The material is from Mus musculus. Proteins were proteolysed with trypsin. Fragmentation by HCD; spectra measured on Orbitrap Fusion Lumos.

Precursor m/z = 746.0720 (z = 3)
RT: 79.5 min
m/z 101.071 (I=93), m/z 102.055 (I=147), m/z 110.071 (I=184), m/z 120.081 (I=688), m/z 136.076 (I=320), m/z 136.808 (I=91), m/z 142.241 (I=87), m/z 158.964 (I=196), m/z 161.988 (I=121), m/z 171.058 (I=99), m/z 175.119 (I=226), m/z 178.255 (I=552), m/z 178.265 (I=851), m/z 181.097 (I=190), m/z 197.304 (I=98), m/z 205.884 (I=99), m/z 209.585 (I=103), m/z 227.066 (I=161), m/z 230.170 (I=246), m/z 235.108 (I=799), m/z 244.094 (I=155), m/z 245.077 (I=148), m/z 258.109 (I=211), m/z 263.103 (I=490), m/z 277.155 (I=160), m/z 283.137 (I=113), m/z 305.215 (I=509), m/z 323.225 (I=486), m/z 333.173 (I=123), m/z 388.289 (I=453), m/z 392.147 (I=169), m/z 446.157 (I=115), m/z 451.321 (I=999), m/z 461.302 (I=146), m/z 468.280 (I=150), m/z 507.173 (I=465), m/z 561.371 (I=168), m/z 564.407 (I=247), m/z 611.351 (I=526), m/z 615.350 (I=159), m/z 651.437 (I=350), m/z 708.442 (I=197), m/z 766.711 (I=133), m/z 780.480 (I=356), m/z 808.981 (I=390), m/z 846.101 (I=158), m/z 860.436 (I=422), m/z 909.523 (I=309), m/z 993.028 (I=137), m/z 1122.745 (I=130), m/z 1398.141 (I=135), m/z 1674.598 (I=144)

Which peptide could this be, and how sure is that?
1. DFEDLFK[TMTpro]QEESLK[TMTpro] - firm, 99%

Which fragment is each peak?
imm(Q) 101.071, imm(E) 102.055, imm(F) 120.081, a2 235.108, b2 263.103, intact tag 305.215, b3 392.147, y1 451.321, b4 507.173, y2 564.407, y3 651.437, int. FK[TMTpro]Q 708.442, y4 780.480, y8^2 808.981, y5 909.523

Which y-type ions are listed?
y1, y2, y3, y4, y5 and y8.

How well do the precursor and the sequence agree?
The error is +1.0 ppm, given a calculated m/z of 746.0713.

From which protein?
Dystrophin (Dmd, P11531), residues 2029 to 2041.

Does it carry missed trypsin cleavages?
Missed cleavage count: 1; located after K7.